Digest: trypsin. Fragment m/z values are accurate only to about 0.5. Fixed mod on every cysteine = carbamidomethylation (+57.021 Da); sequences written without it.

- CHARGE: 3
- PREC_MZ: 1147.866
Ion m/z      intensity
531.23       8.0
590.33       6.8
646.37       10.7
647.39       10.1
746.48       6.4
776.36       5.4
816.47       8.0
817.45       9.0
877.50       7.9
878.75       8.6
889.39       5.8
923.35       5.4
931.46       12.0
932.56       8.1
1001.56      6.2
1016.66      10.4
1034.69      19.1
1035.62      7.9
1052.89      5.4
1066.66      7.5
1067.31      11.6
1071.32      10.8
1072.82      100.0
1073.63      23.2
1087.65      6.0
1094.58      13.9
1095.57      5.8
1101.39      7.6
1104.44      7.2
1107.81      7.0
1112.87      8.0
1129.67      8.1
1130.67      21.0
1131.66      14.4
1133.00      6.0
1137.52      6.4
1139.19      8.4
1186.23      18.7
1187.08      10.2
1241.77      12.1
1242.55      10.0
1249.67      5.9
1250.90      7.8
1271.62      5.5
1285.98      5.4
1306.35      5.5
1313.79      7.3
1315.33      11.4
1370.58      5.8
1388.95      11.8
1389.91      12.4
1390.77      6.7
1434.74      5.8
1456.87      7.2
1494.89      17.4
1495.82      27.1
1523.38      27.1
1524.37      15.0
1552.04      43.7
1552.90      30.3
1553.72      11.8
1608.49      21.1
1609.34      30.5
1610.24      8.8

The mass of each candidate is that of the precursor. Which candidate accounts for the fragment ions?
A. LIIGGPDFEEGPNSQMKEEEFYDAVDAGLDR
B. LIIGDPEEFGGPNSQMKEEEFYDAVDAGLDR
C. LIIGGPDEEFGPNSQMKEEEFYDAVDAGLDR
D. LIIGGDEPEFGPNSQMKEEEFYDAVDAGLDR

A, LIIGGPDFEEGPNSQMKEEEFYDAVDAGLDR. Match counts for b and y ions: 19 for A, 15 for B, 17 for C and 16 for D.

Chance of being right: 99%
Peak identities: 531.23 (y5), 646.37 (y6), 816.47 (y8), 931.46 (y9), 1094.58 (y10), 1370.58 (y12), 1186.23 (y21++), 1315.33 (y23++), 1388.95 (y24++), 1494.89 (y26++), 1523.38 (y27++), 1552.04 (y28++), 1608.49 (y29++), 1072.82 (y29+++), 1313.79 (b23++), 1389.91 (b25-H2O++), 1241.77 (y22-H2O++ or y11), 932.56 (y9 M+1), 1095.57 (y10 M+1)